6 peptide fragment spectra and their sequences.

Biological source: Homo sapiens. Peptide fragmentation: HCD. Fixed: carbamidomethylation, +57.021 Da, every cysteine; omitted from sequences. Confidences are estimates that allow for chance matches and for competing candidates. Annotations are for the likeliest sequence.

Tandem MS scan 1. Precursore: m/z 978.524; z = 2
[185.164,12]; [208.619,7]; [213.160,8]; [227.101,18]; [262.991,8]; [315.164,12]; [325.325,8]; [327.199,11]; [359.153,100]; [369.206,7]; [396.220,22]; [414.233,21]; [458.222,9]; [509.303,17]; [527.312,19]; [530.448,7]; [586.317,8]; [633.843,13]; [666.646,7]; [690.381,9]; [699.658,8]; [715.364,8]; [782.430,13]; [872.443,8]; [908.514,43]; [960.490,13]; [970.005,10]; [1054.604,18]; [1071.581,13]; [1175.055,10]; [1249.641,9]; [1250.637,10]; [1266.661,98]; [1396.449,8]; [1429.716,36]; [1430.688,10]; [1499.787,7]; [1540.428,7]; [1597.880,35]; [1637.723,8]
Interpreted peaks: 359.153 = y3; 458.222 = y4; 586.317 = y5; 782.430 = y7; 1054.604 = y10; 1266.661 = y12; 633.843 = y12^2; 1429.716 = y13; 715.364 = y13^2; 872.443 = y16^2; 213.160 = b2; 327.199 = b3; 414.233 = b4; 527.312 = b5; 690.381 = b6; 1597.880 = b15; 1249.641 = y12-NH3; 396.220 = b4-H2O; 509.303 = b5-H2O; 185.164 = a2; 970.005 = p-NH3^2; 227.101 = int PE; 315.164 = int NSL; 1250.637 = y12-NH3+i
Possible identities:
#1 LVNSLYPDGSKPVKVPEN (0.99)
Formula: C88H142N22O28 | Matched intensity: 75% | Cleavages seen: 10 of 17

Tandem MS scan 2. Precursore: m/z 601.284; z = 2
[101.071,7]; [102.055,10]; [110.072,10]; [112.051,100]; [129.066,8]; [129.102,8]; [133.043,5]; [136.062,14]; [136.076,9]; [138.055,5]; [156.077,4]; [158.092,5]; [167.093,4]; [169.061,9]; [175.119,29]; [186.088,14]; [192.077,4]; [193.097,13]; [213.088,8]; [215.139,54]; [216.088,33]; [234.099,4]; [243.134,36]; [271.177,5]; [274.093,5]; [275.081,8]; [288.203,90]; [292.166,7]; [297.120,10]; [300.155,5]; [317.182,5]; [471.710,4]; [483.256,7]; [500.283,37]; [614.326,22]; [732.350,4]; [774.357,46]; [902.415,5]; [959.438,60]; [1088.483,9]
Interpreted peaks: 175.119 = y1; 288.203 = y2; 500.283 = y4; 614.326 = y5; 774.357 = y6; 902.415 = y7; 959.438 = y8; 1088.483 = y9; 243.134 = b2; 300.155 = b3; 158.092 = y1-NH3; 271.177 = y2-NH3; 483.256 = y4-NH3; 471.710 = y8-NH3^2; 215.139 = a2; 186.088 = int GQ; 213.088 = int PD; 275.081 = int CN; 101.071 = immonium Q; 102.055 = immonium E; 133.043 = immonium C(cam)
Possible identities:
#1 LEGQCNPDLR (0.99)
Formula: C48H80N16O18S | Matched intensity: 65% | Cleavages seen: 8 of 9

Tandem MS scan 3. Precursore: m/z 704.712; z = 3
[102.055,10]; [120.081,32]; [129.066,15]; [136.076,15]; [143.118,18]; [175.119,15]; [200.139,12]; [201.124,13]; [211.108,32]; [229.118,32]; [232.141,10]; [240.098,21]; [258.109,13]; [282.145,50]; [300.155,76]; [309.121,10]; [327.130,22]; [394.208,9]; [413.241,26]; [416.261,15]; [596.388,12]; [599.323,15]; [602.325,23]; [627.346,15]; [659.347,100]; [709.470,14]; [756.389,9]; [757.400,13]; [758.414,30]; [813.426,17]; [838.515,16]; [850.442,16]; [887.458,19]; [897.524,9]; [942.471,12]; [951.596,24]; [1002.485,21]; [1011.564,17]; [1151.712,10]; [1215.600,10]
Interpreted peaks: 175.119 = y1; 232.141 = y2; 416.261 = y4; 602.325 = y6; 659.347 = y7; 758.414 = y8; 887.458 = y9; 1002.485 = y10; 1215.600 = y12; 897.524 = b8; 1011.564 = b9; 240.098 = int GEA-H2O; 258.109 = int GEA; 102.055 = immonium E
Possible identities:
#1 [+42.0106]-VTALWGKVNVDEVGGEALGR (0.98)
Formula: C93H150N26O30 | Matched intensity: 37% | Cleavages seen: 10 of 19

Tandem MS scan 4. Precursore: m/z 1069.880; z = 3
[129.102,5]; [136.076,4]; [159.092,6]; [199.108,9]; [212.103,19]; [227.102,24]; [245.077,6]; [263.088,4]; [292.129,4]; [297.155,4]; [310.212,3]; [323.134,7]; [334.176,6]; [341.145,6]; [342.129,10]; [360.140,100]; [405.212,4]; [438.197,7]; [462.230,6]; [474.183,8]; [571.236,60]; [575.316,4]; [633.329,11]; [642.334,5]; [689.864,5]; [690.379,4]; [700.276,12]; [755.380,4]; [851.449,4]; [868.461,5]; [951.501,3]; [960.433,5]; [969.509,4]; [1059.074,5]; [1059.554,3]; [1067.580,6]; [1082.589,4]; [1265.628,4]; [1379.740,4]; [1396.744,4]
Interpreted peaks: 263.088 = y2; 360.140 = y3; 474.183 = y4; 571.236 = y5; 700.276 = y6; 960.433 = y8; 245.077 = b2; 755.380 = b6; 868.461 = b7; 969.509 = b8; 1082.589 = b9; 642.334 = b11^2; 1396.744 = b12; 1067.580 = b18^2; 342.129 = y3-H2O; 951.501 = b8-H2O; 633.329 = b11-H2O^2; 1379.740 = b12-NH3; 689.864 = b12-H2O^2; 199.108 = int EP-CO; 212.103 = int PN; 227.102 = int EP; 292.129 = int QY; 310.212 = int PVL; 323.134 = int EPN-H2O; 334.176 = int IYG; 341.145 = int EPN; 405.212 = int LQY; 438.197 = int EPNP; 136.076 = immonium Y; 159.092 = immonium W
Possible identities:
#1 EDWKPVLTINSIIYGLQYLFLEPNPED as its M+1 isotope (0.90)
Formula: C151H224N32O45 | Matched intensity: 90% | Cleavages seen: 14 of 26

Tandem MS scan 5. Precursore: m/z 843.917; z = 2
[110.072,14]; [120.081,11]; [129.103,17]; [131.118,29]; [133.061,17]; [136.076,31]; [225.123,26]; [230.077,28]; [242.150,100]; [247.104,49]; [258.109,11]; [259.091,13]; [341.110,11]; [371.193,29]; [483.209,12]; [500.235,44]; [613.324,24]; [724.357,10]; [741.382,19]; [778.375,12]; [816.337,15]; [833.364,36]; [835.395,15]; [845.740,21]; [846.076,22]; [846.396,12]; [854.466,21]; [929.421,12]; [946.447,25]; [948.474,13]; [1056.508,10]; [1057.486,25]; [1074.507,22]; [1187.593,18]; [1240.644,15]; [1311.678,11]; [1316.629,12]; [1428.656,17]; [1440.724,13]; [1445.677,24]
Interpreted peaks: 133.061 = y1; 247.104 = y2; 833.364 = y7; 946.447 = y8; 1074.507 = y9; 1187.593 = y10; 1316.629 = y11; 1445.677 = y12; 242.150 = b2; 371.193 = b3; 500.235 = b4; 613.324 = b5; 741.382 = b6; 854.466 = b7; 1240.644 = b10; 1311.678 = b11; 1440.724 = b12; 230.077 = y2-NH3; 816.337 = y7-NH3; 929.421 = y8-NH3; 1057.486 = y9-NH3; 1428.656 = y12-NH3; 225.123 = b2-NH3; 483.209 = b4-NH3; 724.357 = b6-NH3; 835.395 = p-NH3^2; 258.109 = int QE; 259.091 = int EE
Possible identities:
#1 LQEEIQLKEEAENN (0.99)
Formula: C70H115N19O29 | Matched intensity: 77% | Cleavages seen: 10 of 13

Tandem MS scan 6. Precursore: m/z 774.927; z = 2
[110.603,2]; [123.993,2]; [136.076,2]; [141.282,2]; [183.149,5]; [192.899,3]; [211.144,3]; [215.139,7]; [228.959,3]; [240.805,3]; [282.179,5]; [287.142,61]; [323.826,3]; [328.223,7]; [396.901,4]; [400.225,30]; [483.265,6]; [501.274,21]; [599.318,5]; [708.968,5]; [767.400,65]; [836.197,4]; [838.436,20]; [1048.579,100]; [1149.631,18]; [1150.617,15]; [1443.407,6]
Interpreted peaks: 599.318 = y5; 767.400 = y7; 838.436 = y8; 1048.579 = y10; 1149.631 = y11; 287.142 = b2; 400.225 = b3; 501.274 = b4; 483.265 = b4-H2O; 183.149 = int PL-CO; 211.144 = int PL; 215.139 = int LT; 282.179 = int PLA; 328.223 = int LLT
Possible identities:
#1 [+42.0106]-MLLTPLAPAPTPER (0.90)
Formula: C70H117N17O20S | Matched intensity: 86% | Cleavages seen: 6 of 13